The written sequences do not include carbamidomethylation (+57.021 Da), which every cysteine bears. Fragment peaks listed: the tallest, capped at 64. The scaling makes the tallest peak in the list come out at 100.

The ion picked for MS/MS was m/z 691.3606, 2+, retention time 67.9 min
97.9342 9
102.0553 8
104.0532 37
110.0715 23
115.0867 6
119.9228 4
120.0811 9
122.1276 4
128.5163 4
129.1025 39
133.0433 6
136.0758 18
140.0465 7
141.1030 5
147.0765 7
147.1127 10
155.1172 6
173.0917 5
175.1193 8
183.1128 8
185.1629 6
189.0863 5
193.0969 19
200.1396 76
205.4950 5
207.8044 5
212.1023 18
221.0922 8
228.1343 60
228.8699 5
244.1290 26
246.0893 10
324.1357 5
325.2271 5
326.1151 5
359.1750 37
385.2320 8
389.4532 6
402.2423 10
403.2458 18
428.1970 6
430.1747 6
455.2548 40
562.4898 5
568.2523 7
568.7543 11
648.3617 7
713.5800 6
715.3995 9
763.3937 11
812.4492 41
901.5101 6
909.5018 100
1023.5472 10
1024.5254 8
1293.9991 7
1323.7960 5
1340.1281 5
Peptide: NLMNPPPGTVVDK
Estimated confidence: 0.99
Chemical formula: C60H100N16O19S; Calculated monoisotopic mass: 1380.7071 Da; Intensity explained: 61%; Bond coverage: 6 of 12; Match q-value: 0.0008; Residues whose order the peaks leave open: N1-L2, P7-D12
Peak identities: imm M at 104.0532, y1-H2O at 129.1025, y1 at 147.1127, a2 at 200.1396, int. NP at 212.1023, b2 at 228.1343, y2-H2O at 244.1290, int. MN at 246.0893, b3 at 359.1750, y9++ at 455.2548, y7 at 715.3995, y8 at 812.4492, y9 at 909.5018, y10 at 1023.5472

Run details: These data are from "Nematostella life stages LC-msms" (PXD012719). organism=Nematostella vectensis. Cleavage enzyme: trypsin. Mass spectrometer Q Exactive, fragmentation HCD.